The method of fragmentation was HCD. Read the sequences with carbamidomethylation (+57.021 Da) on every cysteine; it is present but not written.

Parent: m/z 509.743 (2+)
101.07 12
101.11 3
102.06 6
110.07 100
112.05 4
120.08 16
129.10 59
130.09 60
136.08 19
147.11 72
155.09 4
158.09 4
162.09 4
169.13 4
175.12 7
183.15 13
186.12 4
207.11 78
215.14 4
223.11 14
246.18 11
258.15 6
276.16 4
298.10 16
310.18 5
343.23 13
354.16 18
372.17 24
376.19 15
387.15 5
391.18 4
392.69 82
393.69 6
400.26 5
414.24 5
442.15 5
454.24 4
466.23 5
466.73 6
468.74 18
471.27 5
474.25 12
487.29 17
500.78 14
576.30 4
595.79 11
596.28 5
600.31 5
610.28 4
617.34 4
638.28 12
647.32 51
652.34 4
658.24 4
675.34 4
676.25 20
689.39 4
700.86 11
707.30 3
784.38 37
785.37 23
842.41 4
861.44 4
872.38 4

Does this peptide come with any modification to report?
None to report.

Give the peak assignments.
imm. K: 101.11
imm. H: 110.07
imm. F: 120.08
y1-H2O: 129.10
y1-NH3: 130.09
y1: 147.11
a2: 207.11
y2: 246.18
internal-HC: 298.10
y3: 343.23
b3-H2O: 354.16
b3: 372.17
b7++: 387.15
y7++: 392.69
y4: 400.26
internal-HCSG: 442.15
y8++: 466.23
y8++ 13C: 466.73
y5: 487.29
y6: 647.32
b6-H2O: 658.24
b6: 676.25
y7: 784.38
b8: 872.38

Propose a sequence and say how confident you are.
SFHCSGPVK
ID confidence: near certain, 99%

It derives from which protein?
Transmembrane protein 87B (TMEM87B, Q96K49), residues 78 to 86.

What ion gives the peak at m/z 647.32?
m/z 647.32 = y6; the last 6 residues (CSGPVK), charge 1+.